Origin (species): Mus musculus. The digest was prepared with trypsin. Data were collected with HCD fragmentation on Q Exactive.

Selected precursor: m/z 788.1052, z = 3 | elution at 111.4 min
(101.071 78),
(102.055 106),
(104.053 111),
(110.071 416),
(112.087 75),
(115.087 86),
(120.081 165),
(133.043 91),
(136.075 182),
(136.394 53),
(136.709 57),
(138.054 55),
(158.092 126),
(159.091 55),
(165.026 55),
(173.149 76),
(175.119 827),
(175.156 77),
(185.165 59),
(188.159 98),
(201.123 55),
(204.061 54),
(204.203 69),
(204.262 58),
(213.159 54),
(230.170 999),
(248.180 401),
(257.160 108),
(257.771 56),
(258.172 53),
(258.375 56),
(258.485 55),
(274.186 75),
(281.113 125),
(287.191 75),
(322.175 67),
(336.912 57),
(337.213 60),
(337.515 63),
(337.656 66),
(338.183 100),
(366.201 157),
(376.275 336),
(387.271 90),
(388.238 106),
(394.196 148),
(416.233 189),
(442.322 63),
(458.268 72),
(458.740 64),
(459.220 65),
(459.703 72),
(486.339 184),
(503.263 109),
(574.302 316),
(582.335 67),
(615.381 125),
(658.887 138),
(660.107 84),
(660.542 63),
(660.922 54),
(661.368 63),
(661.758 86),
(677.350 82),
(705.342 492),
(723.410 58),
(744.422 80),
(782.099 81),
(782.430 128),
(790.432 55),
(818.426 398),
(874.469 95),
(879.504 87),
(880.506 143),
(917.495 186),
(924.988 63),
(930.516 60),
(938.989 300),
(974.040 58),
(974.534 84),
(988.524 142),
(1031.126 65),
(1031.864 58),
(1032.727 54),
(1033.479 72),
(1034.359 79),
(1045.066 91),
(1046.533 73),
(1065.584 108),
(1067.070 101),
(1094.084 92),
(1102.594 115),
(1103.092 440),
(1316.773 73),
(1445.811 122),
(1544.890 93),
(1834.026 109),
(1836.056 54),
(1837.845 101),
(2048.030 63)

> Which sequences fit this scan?
(tmt)-GESAMLVENTK(tmt)EEVIVR, 99%

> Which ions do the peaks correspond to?
230.170 is whole tag; 175.119 is y1; 705.342 is b5; 818.426 is b6; 574.302 is b4; 938.989 is b13^2; 416.233 is b2; 917.495 is b7; 486.339 is y4; 988.524 is b14^2; 658.887 is y9^2; 782.430 is precursor-17^3; 158.092 is y1-17; 615.381 is y5; 1445.811 is y10; 104.053 is imm(M); 503.263 is b3; 257.160 is y2-17; 388.238 is a2; 102.055 is imm(E); 874.469 is b12^2; 1544.890 is y11; 1045.066 is b15^2; 387.271 is y3; 974.534 is y15^2+i; 677.350 is a5; 782.099 is precursor-18^3; 744.422 is y6; 274.186 is y2; 112.087 is imm(R-17); 287.191 is b1; 1316.773 is y9; 1046.533 is b8; 930.516 is y14^2; 185.165 is int LV-28; 974.040 is y15^2; 723.410 is y10^2; 790.432 is a6; 213.159 is int LV

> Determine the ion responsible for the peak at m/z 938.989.
At m/z 938.989: b13^2, corresponding to the first 13 residues (GESAMLVENTKEE), charge 2+.

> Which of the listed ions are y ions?
y1, y2, y3, y4, y5, y6, y9, y10, y11, y14 and y15.

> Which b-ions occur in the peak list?
b1, b2, b3, b4, b5, b6, b7, b8, b12, b13, b14 and b15.

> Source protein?
Reticulon-4 (Rtn4, Q99P72), residues 294 to 310.